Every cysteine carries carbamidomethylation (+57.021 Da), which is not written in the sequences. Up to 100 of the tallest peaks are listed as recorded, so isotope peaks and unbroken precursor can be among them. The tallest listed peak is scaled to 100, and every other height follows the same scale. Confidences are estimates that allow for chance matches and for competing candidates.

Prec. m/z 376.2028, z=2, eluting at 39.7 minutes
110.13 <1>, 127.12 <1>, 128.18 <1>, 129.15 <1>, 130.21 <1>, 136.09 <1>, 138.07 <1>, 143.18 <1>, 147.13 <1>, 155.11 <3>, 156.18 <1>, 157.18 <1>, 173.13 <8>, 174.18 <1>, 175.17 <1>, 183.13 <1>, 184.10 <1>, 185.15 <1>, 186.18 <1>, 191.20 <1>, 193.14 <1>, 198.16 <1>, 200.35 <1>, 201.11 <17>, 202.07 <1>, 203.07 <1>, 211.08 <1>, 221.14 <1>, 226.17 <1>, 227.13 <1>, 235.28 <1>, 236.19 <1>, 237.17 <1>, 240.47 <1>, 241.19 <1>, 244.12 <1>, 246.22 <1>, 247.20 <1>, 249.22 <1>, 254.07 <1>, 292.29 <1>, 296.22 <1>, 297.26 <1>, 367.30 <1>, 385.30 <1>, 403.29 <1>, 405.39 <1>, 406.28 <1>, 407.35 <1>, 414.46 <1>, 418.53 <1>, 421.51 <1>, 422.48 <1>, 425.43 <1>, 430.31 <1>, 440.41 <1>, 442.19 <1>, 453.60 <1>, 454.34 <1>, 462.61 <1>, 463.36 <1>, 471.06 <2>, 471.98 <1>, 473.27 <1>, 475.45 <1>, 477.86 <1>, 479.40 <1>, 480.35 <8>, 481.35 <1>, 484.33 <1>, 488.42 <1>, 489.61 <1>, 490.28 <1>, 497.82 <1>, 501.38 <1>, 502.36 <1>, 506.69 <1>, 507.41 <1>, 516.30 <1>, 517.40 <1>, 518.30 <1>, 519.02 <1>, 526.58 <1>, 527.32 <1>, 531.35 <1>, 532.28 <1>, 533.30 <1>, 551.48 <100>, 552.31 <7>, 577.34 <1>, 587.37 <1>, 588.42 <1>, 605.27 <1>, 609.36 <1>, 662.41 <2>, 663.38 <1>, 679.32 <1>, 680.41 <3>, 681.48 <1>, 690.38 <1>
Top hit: AEALGYK
Confidence in the match: 0.99
Mods: none | Share of listed intensity explained: 82% | Bonds covered: 3 of 6 | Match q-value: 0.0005 | Source protein: Luciferase-like monooxygenase (AZI86_05115, A0A150WQ55) | Protein positions: 37-43 | Precursor neutral mass: 750.391 Da
Fragment matches: 173.13 is a2 | 201.11 is b2 | 480.35 is y4 | 481.35 is y4 isotope | 551.48 is y5 | 552.31 is y5 isotope | 680.41 is y6 | 681.48 is y6 isotope

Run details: Peptides were produced with trypsin as the protease. Fragmentation: CID. Fragments were measured at unit resolution, so match them within 0.5 m/z.